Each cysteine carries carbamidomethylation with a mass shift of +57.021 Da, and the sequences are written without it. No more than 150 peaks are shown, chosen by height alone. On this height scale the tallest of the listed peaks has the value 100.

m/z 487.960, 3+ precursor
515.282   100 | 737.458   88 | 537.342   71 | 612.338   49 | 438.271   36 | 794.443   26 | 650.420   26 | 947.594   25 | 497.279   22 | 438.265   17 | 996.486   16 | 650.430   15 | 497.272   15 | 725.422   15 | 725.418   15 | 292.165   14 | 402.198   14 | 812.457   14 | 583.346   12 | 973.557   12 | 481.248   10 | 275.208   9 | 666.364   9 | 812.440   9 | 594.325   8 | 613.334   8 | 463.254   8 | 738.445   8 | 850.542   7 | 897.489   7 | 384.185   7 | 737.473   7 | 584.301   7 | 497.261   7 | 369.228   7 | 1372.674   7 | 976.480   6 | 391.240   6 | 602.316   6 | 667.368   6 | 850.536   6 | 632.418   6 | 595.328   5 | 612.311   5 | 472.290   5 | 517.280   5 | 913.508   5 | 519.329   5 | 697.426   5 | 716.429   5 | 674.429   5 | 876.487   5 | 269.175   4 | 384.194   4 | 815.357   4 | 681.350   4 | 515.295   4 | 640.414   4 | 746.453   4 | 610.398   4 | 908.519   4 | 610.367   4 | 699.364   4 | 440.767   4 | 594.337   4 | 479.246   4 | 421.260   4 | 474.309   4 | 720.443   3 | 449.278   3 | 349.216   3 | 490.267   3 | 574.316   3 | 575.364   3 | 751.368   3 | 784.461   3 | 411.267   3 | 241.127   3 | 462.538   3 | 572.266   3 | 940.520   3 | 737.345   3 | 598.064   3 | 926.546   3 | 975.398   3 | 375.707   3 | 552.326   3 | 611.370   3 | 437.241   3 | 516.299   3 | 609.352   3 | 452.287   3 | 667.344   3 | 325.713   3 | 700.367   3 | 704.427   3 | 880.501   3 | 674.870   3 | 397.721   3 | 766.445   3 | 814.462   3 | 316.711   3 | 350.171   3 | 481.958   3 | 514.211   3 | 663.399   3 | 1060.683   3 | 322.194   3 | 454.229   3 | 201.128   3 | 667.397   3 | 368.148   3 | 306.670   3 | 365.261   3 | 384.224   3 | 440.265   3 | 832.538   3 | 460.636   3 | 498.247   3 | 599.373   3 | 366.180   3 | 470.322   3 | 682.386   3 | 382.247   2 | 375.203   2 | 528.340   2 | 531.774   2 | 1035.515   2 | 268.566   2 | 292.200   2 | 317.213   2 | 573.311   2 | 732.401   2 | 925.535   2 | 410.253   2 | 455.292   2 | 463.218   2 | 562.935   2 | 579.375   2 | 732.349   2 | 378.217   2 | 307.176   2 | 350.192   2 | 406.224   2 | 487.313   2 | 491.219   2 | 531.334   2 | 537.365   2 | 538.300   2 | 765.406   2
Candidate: DGTKIPISIVYKK [0.99]
Intensity explained: 55%; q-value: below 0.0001; Measured neutral mass: 1460.858 Da; Order not shown by the fragments: D1-K4
Identified fragments: 275.208 y2 +KK, 438.271 y3 +Y, 537.342 y4 +V, 269.175 y4(2+), 650.420 y5 +I, 325.713 y5(2+), 737.458 y6 +S, 369.228 y6(2+), 850.542 y7 +I, 947.594 y8 +P, 474.309 y8(2+), 1060.683 y9 +I, 402.198 b4, 515.282 b5 +I, 612.338 b6 +P, 306.670 b6(2+), 725.418 b7 +I, 812.457 b8 +S, 925.535 b9 +I, 594.337 b11(2+) +VY, 519.329 y4-18, 720.443 y6-17, 832.538 y7-18, 384.185 b4-18, 497.272 b5-18, 498.247 b5-17, 594.325 b6-18, 794.443 b8-18, 397.721 b8-18(2+), 908.519 b9-17, 697.426 a7, 784.461 a8, 481.958 prec-18(3+), 292.165 internal YK, 463.254 internal SIVY, 595.328 b6-18 13C

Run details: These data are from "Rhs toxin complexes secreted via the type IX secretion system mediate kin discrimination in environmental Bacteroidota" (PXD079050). Sample organism: Chryseobacterium nematophagum. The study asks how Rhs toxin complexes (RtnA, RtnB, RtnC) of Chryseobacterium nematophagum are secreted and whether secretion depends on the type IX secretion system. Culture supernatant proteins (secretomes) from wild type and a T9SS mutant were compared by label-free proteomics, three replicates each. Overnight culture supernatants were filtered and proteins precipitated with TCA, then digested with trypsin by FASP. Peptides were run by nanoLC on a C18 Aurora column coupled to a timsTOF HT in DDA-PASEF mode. Experimental condition: material: culture supernatant (secreted proteins); time: overnight culture; extract: TCA precipitation. Cleaved with trypsin. The measurements were made on timsTOF HT.